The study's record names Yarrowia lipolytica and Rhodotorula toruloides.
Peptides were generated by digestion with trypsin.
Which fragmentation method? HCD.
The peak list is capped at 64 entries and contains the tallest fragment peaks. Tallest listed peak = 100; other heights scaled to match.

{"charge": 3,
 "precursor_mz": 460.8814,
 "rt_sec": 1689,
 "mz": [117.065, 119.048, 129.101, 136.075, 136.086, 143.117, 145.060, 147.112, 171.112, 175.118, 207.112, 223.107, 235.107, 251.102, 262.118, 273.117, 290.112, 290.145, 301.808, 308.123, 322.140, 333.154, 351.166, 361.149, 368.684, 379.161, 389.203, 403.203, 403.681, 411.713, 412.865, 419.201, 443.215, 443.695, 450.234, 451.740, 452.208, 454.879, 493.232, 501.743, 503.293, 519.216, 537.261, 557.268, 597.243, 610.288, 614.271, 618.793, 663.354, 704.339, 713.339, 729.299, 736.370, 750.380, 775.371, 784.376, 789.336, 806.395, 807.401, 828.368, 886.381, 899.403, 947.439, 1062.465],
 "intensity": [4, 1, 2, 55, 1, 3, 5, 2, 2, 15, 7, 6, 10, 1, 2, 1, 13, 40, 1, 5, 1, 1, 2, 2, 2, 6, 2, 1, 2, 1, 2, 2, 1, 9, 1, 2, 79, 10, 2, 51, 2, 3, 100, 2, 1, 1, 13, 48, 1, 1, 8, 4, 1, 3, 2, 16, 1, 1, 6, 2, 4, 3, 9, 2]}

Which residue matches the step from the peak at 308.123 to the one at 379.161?
For a gap of 71.038, the match is alanine (A), with residue mass 71.037.

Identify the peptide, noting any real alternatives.
GSYAVPMRGGDDR
Confidence in the match: confident

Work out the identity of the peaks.
a2 117.065, Imm-Y 136.075, internal AV-CO 143.117, b2 145.060, internal AV 171.112, y1 175.118, internal YA-CO 207.112, internal SY-CO 223.107, internal YA 235.107, internal SY 251.102, y2-NH3 273.117, b3-H2O 290.112, y2 290.145, b3 308.123, internal SYA 322.140, a4 351.166, b4-H2O 361.149, b4 379.161, y7++ 403.681, y11+++ 412.865, y8-NH3++ 443.695, y8++ 452.208, precursor-H2O+++ 454.879, y9-NH3++ 493.232, y9++ 501.743, y5 519.216, y10++ 537.261, b6-H2O 557.268, internal PMRGGD 614.271, y11++ 618.793, y7-NH3 789.336, y8-NH3 886.381